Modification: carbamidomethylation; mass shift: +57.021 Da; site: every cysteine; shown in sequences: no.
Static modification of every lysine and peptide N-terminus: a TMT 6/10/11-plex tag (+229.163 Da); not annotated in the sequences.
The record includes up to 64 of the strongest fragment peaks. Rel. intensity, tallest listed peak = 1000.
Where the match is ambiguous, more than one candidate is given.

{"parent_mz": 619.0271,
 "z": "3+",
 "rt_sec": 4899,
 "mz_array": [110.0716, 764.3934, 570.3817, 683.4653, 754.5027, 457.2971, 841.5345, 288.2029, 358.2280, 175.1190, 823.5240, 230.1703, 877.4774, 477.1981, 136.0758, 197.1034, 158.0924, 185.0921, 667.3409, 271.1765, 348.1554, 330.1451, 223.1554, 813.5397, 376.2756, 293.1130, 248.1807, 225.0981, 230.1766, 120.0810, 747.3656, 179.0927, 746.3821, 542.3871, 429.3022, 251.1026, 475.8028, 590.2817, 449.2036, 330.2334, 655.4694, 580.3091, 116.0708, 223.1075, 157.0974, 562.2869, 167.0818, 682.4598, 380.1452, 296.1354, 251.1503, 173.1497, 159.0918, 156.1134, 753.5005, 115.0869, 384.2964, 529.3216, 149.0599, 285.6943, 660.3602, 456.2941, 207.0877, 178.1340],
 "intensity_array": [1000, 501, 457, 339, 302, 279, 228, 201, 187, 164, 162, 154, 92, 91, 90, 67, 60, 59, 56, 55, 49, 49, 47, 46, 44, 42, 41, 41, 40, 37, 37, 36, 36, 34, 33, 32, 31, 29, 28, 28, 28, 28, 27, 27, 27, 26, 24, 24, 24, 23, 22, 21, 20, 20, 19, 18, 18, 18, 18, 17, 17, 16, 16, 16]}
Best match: QVLIASHLPSYELR [firm, 99%]
Monoisotopic mass: 1854.0566 Da; Precursor mass error: +1.5 ppm; Bond coverage: 12 of 13; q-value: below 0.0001; Organism: Homo sapiens; Precursor neutral mass: 1854.059 Da
Fragment assignments: imm. H at 110.0716, imm. Y at 136.0758, int PS-CO at 157.0974, y1-NH3 at 158.0924, int PS-H2O at 167.0818, y1 at 175.1190, int PS at 185.0921, int SH-CO at 197.1034, int SH-H2O at 207.0877, int SY-CO at 223.1075, int HL-CO at 223.1554, int SH at 225.0981, whole tag at 230.1703, int SY at 251.1026, int HL at 251.1503, y2-NH3 at 271.1765, y2 at 288.2029, int YE at 293.1130, int ASH at 296.1354, int PSY-H2O at 330.1451, a1 at 330.2334, int PSY at 348.1554, b1 at 358.2280, int SYE at 380.1452, a2 at 429.3022, b2 at 457.2971, int PSYE at 477.1981, a3 at 542.3871, b3 at 570.3817, y4 at 580.3091, int PSYEL at 590.2817, a4 at 655.4694, y5 at 667.3409, b4 at 683.4653, y6-H2O at 746.3821, y6-NH3 at 747.3656, b5 at 754.5027, y6 at 764.3934, a6 at 813.5397, b6-H2O at 823.5240, b6 at 841.5345, y7 at 877.4774

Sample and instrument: Organism(s): Homo sapiens. Sample details: run type: fraction series; material: cells; fraction: 6. Cleavage enzyme: trypsin. Instrument: Q Exactive HF (fragmentation by HCD).